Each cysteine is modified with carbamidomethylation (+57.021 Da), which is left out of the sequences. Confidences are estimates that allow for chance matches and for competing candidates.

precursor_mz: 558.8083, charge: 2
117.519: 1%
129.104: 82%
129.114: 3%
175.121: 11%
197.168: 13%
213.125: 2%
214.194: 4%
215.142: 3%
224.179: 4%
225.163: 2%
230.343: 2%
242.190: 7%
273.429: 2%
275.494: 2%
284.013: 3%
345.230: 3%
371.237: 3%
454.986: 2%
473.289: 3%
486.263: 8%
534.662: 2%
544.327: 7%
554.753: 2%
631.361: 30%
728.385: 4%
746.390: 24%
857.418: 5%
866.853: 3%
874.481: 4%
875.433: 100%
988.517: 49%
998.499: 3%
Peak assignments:
ion	m/z
y1 +R	175.121
y3 +VA	345.230
y4 +Q	473.289
y5 +A	544.327
y6 +S	631.361
y7 +D	746.390
y8 +E	875.433
y9 +I	988.517
b2 +KI	242.190
b3 +E	371.237
b4 +D	486.263
y7-H2O	728.385
y8-H2O	857.418
b2-H2O	224.179
b2-NH3	225.163
a2	214.194
immonium R	129.114
Likeliest peptide: KIEDSAQVAR [0.99]
PTMs: none
Molecular formula: C46H81N15O17
Theoretical neutral mass: 1115.5935 Da
Backbone bonds with an ion: 8 of 9
Source protein: SAM pointed domain-containing Ets transcription factor (SPDEF, O95238)
Residues: 280-289
Protein's organism: Homo sapiens

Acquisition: This sample is of Homo sapiens origin. Fragmentation by HCD.